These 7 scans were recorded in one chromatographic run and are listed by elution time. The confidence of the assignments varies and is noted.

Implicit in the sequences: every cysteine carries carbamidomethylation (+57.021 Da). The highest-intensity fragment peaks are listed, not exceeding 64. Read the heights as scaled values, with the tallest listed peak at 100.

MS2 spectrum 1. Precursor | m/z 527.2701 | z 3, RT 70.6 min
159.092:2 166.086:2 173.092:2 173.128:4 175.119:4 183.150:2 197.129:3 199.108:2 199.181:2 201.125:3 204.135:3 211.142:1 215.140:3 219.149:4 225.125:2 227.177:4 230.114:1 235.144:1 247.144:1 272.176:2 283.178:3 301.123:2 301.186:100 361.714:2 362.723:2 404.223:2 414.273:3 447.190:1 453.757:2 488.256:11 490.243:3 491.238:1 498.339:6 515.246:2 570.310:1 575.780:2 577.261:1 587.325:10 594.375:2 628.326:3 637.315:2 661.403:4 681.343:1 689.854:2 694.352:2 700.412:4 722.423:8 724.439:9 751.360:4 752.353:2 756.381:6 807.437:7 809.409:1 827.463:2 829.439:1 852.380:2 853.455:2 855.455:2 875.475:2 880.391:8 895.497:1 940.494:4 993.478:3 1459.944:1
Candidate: RGEFFNELVGQQR
Conf.: 0.99
Modified residues: none | Observed mass: 1578.788 Da | Residues the ladder does not order: R1-F4, G10-Q12
Fragment matches:
ion	m/z
y1	175.12
y4	488.26
b4	490.24
y5-NH3	570.31
y5	587.33
b5	637.32
b12-H2O++	694.35
y6	700.41
b6	751.36
y7	829.44
b7	880.39
b8	993.48

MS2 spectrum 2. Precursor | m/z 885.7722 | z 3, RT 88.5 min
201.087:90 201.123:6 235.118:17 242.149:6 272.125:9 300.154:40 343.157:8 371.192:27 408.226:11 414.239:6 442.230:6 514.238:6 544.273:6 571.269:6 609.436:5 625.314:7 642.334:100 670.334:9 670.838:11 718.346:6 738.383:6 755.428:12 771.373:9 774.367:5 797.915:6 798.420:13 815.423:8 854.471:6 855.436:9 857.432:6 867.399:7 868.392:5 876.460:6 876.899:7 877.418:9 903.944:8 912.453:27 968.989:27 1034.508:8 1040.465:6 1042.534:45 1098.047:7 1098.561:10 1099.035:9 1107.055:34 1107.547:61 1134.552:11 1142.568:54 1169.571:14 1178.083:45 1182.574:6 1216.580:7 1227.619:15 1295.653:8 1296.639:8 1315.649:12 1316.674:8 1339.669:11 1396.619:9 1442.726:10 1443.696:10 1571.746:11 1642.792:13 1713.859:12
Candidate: AEVAAEFLNDRVPNCNVIPHFNK picked at isotope +1
Conf.: 0.99
Modified residues: only the fixed ones | Observed mass: 2654.295 Da (M+1 peak) | Residues the ladder does not order: A1-E2, P13-V17, P19-H20, F21-K23
Fragment matches:
ion	m/z
b2	201.09
internal PH	235.12
internal VAA	242.15
internal AAE	272.13
b3	300.15
b4	371.19
y3	408.23
b5	442.23
b6	571.27
y5-NH3	625.31
y5	642.33
y11++	670.33
y11++ iso1	670.84
b7	718.35
y6-NH3	738.38
y6	755.43
y13++	797.92
y13++ iso1	798.42
y14++	855.44
y15-NH3++	903.94
y15++	912.45
y16++	968.99
y17++	1042.53
y18-H2O++	1098.05
y18++	1107.06
y18++ iso1	1107.55
y19++	1142.57
y20-NH3++	1169.57
y20++	1178.08
b11	1216.58
y21++	1227.62
b12	1315.65
y11	1339.67

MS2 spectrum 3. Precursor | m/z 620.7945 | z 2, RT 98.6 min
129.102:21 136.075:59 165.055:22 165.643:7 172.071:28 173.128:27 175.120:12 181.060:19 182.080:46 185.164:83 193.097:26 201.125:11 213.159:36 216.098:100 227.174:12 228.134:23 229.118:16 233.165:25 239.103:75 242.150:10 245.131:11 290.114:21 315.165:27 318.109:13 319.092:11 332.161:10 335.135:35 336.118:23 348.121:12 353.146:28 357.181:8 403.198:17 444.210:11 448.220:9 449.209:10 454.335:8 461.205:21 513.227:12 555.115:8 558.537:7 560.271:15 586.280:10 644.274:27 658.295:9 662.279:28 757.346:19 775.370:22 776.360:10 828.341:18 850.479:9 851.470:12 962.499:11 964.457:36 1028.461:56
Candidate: SQVESMLINGY
Conf.: 0.99
Modified residues: none | Observed mass: 1239.574 Da | Residues the ladder does not order: S1-Q2, S5-M6
Fragment matches:
ion	m/z
immonium Y	136.08
y1	182.08
b2	216.10
y2	239.10
b3	315.17
y3-H2O	335.14
y3-NH3	336.12
internal ESM	348.12
y3	353.15
b4	444.21
y4-H2O	448.22
y4-NH3	449.21
internal ESML	461.21
b5-H2O	513.23
b6-H2O	644.27
b6	662.28
b7-H2O	757.35
b7	775.37

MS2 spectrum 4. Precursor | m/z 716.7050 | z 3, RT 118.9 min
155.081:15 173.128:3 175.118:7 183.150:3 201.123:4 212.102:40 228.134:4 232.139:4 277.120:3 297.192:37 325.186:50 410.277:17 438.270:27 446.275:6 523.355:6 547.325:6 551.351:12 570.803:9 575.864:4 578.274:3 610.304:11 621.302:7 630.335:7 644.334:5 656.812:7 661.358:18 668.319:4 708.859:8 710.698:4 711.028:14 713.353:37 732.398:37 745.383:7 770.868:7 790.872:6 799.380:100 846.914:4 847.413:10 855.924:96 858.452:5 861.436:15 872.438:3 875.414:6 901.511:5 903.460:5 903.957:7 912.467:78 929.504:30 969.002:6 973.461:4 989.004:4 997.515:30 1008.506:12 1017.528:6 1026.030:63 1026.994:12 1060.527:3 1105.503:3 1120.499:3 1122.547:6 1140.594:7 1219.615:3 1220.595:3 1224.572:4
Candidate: PGGLLLGDLAPNFEANTTIGR, carrying a sodium ion in place of a proton (+21.982 Da) at an undetermined site
Conf.: 0.90
Observed mass: 2147.093 Da
Fragment matches:
ion	m/z
b2	155.08
y1	175.12
b3	212.10
internal GGL	228.13
y2	232.14
a4	297.19
b4	325.19
a5	410.28
b5	438.27
y4	446.28
a6	523.36
y5	547.33
b6	551.35
y11++	610.30
y6-NH3	644.33
y6	661.36
prec-H2O+++	710.70
prec-NH3+++	711.03
y7	732.40
b8	745.38
y14++	770.87
y15-NH3++	790.87
y15++	799.38
y16-H2O++	846.91
y16-NH3++	847.41
y16++	855.92
y8	861.44
a10	901.51
y17-H2O++	903.46
y17-NH3++	903.96
y17++	912.47
b10	929.50
y18++	969.00
y19-NH3++	989.00
y19++	997.52
y9	1008.51
y20-NH3++	1017.53
y20++	1026.03
y10	1122.55
b12	1140.59
y11	1219.62

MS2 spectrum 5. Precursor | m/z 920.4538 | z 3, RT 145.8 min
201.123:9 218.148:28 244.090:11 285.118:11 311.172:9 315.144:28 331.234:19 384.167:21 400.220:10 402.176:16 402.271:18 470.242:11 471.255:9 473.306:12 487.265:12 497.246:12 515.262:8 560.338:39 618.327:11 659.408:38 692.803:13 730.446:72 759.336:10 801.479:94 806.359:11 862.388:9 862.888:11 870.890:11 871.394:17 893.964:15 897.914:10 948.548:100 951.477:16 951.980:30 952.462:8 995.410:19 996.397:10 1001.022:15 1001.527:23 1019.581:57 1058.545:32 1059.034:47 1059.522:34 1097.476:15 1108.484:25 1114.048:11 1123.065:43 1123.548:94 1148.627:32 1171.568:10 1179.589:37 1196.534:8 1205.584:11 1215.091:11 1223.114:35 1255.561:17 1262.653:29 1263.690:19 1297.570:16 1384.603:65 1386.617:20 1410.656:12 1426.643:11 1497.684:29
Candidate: AGWSLEDVDLFEINEAFAAVSAAIAK and a sodium ion in place of a proton (+21.982 Da), position not fixed by the fragments
Conf.: 0.90
Observed mass: 2758.340 Da
Fragment matches:
ion	m/z
y2-NH3	201.12
y2	218.15
internal NE	244.09
b3	315.14
y3	331.23
b4-H2O	384.17
b4	402.18
y4	402.27
y5	473.31
a5	487.27
b5-H2O	497.25
b5	515.26
y6	560.34
y7	659.41
y8	730.45
b7	759.34
y9	801.48
y10	948.55
y18++	951.48
y18++ iso1	951.98
b9	995.41
y19++	1001.02
y19++ iso1	1001.53
y11	1019.58
y20++	1058.55
b10	1108.48
y21-H2O++	1114.05
y21++	1123.07
y12	1148.63
y22++	1179.59
y23++	1223.11
b11	1255.56
y13	1262.65
b12	1384.60
b13	1497.68

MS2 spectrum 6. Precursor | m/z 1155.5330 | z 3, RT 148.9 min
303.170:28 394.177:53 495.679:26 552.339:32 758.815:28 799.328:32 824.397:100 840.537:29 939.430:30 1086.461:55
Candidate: ECDDFVSEYEPLLVEILVQVM[Oxidation]DPSFVCSK picked at isotope +1
Conf.: 0.55
Observed mass: 3463.577 Da (M+1 peak)
Fragment matches:
ion	m/z
y3	394.18
internal PLLVE	552.34
y7	824.40
y8	939.43
y9	1086.46

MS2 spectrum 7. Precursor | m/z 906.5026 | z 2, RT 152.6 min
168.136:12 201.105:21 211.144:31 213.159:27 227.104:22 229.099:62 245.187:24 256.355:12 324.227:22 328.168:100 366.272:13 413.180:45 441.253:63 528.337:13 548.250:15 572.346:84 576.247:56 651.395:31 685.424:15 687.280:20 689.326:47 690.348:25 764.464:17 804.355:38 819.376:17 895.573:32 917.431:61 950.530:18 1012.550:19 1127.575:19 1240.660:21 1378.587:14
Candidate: VEPEWYIPIIPMVLI
Conf.: 0.90
Modified residues: none | Observed mass: 1810.991 Da | Residues the ladder does not order: V1-Y6, P8-I9, P11-V13
Fragment matches:
ion	m/z
y2	245.19
internal IPI	324.23
internal PMV	328.17
internal PEW	413.18
internal IPMV	441.25
y5	572.35
internal PEWY	576.25
y6	685.42
internal PEWYI	689.33
b6	804.36
y8	895.57
b7	917.43
b9	1127.58
b10	1240.66

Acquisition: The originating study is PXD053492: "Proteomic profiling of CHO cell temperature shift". The sample derives from Cricetulus griseus. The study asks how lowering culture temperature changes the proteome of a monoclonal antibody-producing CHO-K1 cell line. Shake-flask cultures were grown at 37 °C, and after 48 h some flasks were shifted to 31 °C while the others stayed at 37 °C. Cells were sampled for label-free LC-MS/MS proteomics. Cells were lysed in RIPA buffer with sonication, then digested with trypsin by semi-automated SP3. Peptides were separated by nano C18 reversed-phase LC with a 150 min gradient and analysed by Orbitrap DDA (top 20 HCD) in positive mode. Sample conditions: strain: CHO-K1 (monoclonal antibody producing); material: cells; medium: SFM-II; treatment: 37 °C (no shift). Protease for the digest: trypsin. Instrument used: Orbitrap Eclipse. Fragmentation used: HCD.